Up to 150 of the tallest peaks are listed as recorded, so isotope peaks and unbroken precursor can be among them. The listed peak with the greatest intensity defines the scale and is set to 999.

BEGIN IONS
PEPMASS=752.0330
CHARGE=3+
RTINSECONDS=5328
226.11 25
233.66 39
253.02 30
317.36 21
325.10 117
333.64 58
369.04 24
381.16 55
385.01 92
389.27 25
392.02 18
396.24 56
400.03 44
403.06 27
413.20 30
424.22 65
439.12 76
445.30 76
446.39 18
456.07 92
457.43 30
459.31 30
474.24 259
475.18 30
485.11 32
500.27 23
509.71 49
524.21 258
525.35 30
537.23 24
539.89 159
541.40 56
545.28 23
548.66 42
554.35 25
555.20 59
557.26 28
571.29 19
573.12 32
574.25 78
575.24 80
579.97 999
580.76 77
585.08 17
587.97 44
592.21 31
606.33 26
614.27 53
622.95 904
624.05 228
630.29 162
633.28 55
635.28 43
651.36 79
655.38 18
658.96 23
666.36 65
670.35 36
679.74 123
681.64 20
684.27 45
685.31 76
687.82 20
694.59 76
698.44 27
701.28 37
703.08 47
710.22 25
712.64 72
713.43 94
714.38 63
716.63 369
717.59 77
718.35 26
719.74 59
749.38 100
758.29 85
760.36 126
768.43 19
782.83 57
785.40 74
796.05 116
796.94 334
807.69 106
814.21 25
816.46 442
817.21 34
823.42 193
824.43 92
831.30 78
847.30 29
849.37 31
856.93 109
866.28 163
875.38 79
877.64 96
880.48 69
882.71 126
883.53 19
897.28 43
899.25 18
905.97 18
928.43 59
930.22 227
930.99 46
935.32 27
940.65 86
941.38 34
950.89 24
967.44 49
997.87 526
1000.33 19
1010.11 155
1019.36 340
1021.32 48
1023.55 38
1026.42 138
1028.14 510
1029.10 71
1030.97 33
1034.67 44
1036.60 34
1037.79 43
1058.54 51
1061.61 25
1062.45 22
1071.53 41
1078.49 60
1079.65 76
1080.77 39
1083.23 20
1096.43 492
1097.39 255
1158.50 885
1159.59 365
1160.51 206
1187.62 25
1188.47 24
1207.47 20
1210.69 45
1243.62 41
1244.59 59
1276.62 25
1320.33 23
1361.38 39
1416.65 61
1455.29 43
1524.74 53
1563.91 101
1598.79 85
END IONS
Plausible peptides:
1. AQPVQVAEGSEPD[Dehydrated]GFWEALGGK (very likely, 85%)
2. none of these (long shot, 15%)
Modified residues: dehydration on D13
Error: +3.1 ppm
Share of listed intensity explained: 46%
Backbone bonds with an ion: 13 of 21
Source protein: Gelsolin (GSN, P06396)
Protein positions: 627-648
Species: Homo sapiens
What each peak is: 579.97 -> y11++, 1158.50 -> y11, 997.87 -> b19++, 1028.14 -> y20++, 1096.43 -> b11, 816.46 -> y16++, 716.63 -> y14++, 1159.59 -> y11 13C, 524.21 -> b5, 1097.39 -> b11 13C, 930.22 -> y18++, 823.42 -> b8, 866.28 -> y17++, 539.89 -> b11-H2O++, 1026.42 -> b20++, 760.36 -> y7, 856.93 -> y17-H2O++, 824.43 -> b8 13C, 574.25 -> y6, 445.30 -> y5, 880.48 -> b9, 1078.49 -> b11-H2O, 396.24 -> b4, 967.44 -> b10, 525.35 -> b5 13C, 557.26 -> y6-NH3, 687.82 -> y13++, 446.39 -> y5 13C

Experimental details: Sample organism: Homo sapiens. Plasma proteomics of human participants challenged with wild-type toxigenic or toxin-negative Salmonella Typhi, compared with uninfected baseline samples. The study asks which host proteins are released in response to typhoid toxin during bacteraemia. Conditions of this sample: material: blood plasma, immunodepleted of 14 abundant proteins. The proteins underwent trypsin digestion. The spectra come from LTQ Orbitrap Elite, and fragmentation was by CID. Fragments were measured at unit resolution, so match them within 0.5 m/z.